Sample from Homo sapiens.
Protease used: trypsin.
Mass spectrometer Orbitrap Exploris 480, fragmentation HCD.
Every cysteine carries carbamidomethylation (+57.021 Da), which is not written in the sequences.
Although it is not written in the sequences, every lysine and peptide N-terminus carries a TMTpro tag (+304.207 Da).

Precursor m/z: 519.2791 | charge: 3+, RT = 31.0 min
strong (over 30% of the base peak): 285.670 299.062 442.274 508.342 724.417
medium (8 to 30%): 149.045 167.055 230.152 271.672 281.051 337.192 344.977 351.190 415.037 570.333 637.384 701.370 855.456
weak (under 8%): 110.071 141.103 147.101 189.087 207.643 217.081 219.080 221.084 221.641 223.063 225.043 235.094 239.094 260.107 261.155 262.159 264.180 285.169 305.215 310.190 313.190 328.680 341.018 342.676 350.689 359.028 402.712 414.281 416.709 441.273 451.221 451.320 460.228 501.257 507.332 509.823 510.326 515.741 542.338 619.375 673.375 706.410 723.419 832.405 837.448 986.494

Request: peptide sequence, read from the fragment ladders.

A precursor at m/z 519.2791 with charge 3+ means a neutral mass of 1554.815 Da.

For the y series, read from the C-terminus and start from water plus a proton (19.018):
y1 451.320: +432.302 = K(+304.21)
y2 508.342: +57.022 = G
y3 637.384: +129.042 = E
y4 724.417: +87.033 = S
y5 855.456: +131.039 = M
y6 986.494: +131.038 = M
What is left from the last y ion to MH+: 569.33 = tentatively H + Q, after taking off the terminal +304.21, order unknown

b ladder from the N-terminus, baseline proton = 1.007:
b1 442.274: +441.267 = H with the terminal +304.21
b2 570.333: +128.059 = Q
b3 701.370: +131.037 = M

Peptide match HQMMSEGK; calc. mass 1554.814 Da.

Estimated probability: 99%
Annotation: immonium H (110.071), internal SE-CO (189.087), internal SE (217.081), internal MS (219.080), b(1)++ (221.641), internal QM (260.107), b(2)++ (285.670), tag ion (305.215), y(3)-H2O++ (310.190), b(3)-NH3++ (342.676), b(3)++ (351.190), a(1) (414.281), b(4)++ (416.709), b(1) (442.274), b(5)-H2O++ (451.221), y(1) (451.320), b(5)++ (460.228), y(2) (508.342), b(6)-H2O++ (515.741), a(2) (542.338), b(2) (570.333), y(3)-H2O (619.375), y(3) (637.384), a(3) (673.375), b(3) (701.370), y(4)-H2O (706.410), y(4) (724.417), y(5)-H2O (837.448), y(5) (855.456), y(6) (986.494)